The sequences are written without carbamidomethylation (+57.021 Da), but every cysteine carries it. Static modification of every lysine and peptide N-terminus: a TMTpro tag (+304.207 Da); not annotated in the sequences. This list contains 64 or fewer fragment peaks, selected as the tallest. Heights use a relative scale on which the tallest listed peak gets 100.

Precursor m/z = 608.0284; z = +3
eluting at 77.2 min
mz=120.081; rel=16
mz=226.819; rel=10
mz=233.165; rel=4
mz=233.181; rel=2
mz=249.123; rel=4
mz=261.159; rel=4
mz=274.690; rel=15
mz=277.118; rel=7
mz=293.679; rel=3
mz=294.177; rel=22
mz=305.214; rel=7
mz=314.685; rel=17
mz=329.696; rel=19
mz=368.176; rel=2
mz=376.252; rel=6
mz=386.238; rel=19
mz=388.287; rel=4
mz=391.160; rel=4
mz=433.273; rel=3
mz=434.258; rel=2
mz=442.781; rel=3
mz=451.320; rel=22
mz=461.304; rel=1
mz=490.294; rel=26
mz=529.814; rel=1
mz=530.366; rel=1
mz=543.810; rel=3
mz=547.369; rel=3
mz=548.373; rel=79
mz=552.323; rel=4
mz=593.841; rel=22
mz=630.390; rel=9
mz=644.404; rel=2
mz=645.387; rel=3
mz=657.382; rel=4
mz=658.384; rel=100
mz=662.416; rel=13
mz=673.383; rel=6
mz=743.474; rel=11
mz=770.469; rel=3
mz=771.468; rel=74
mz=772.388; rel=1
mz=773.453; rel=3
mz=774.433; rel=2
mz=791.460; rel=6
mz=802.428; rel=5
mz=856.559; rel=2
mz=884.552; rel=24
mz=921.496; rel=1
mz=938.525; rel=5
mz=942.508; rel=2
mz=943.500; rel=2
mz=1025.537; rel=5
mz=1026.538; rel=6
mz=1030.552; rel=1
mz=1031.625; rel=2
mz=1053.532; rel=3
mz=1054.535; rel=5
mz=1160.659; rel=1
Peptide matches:
* AGGPALLFENPK, 99%
PTMs: only the fixed ones | Chemical formula: C72[13C]14H138N16[15N]4O22 | Bond coverage: 10 of 11 | Observed mass: 1821.063 Da | Residues the ladder does not order: P4-A5
Ions assigned: b5+ at 658.384, y2+ at 548.373, b6+ at 771.468, b3+ at 490.294, b7+ at 884.552, y1+ at 451.320, Imm-F at 120.081, y2++ at 274.690, y3+ at 662.416, a6+ at 743.474, a5+ at 630.390, internal-FE at 277.118, intact tag at 305.214, b1+ at 376.252, y4+ at 791.460, y5+ at 938.525, internal-LF-CO at 233.165, internal-FEN at 391.160, internal-FE-CO at 249.123, internal-LF at 261.159, b2+ at 433.273, y4-H2O+ at 773.453, y3-NH3+ at 645.387, y4-NH3+ at 774.433, a7+ at 856.559, b8+ at 1031.625, y3-H2O+ at 644.404, b9+ at 1160.659, y5-NH3+ at 921.496

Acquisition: Proteins were proteolysed with trypsin. Analysis was carried out on Orbitrap Fusion Lumos.